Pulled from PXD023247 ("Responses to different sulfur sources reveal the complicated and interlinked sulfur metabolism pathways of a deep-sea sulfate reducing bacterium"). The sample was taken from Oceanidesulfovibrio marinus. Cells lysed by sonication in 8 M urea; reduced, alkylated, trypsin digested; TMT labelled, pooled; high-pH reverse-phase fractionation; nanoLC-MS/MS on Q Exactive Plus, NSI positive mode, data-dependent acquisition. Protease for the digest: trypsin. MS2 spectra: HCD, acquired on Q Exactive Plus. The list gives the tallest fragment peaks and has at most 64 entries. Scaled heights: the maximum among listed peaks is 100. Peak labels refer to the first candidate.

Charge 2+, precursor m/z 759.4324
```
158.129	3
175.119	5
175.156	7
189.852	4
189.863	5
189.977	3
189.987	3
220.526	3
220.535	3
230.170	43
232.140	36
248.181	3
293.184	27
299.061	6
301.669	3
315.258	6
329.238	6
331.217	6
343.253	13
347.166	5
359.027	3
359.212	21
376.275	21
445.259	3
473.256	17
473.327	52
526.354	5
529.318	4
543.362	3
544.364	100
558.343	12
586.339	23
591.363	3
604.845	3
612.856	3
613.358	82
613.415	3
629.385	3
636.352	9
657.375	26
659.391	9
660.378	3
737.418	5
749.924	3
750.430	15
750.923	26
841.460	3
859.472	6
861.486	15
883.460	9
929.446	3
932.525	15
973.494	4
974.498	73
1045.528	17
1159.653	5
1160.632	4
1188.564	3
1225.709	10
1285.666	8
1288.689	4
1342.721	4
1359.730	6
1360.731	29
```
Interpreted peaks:
y3: 544.36
b7: 974.50
y2: 473.33
whole tag: 230.17
prec-NH3++: 750.92
b4: 657.38
b3: 586.34
y1: 376.28
b1: 359.21
b8: 1045.53
b2: 473.26
prec-H2O++: 750.43
y7: 932.53
y6: 861.49
a3: 558.34
y4: 659.39
a1: 331.22
b6: 859.47
y9: 1159.65
y3-H2O: 526.35
a4: 629.39
b6-H2O: 841.46
a2: 445.26
Best match: (tmt)-ENLATTDAPK(tmt) - 99%
Elemental formula: C60[13C]8H114N14[15N]2O22
Mass error: -0.0 ppm
Bond coverage: 8 of 9
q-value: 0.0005